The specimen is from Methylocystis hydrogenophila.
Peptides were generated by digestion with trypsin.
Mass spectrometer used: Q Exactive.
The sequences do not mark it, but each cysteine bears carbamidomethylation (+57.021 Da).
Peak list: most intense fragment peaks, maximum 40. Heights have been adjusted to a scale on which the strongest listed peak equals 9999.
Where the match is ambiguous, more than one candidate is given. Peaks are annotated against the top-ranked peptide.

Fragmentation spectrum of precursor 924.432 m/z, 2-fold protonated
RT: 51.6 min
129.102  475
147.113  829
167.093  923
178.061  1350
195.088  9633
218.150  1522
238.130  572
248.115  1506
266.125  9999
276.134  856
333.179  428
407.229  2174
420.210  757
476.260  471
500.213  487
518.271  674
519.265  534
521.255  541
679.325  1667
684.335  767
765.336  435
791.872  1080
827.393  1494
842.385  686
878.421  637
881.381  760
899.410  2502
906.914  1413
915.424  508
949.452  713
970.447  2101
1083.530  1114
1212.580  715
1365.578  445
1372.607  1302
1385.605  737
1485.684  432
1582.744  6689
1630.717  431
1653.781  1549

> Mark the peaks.
- y1, 147.113
- y2, 218.150
- y3, 333.179
- y4, 420.210
- y5, 521.255
- y7, 679.325
- y8, 842.385
- y9, 899.410
- y10, 970.447
- y11, 1083.530
- y12, 1212.580
- y13, 1372.607
- y14, 1485.684
- y15, 1582.744
- y15++, 791.872
- y16, 1653.781
- y16++, 827.393
- b2, 195.088
- b3, 266.125
- b5, 476.260
- b7, 765.336
- b8, 878.421
- b9, 949.452
- b16, 1630.717
- y1-H2O, 129.102
- b3-H2O, 248.115
- a2, 167.093
- a3, 238.130
- precursor-H2O++, 915.424
- PLCELA internal, 684.335

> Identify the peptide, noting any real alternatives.
GHAPLCELAGYGTTSDAK, 99%

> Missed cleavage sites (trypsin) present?
No missed cleavages.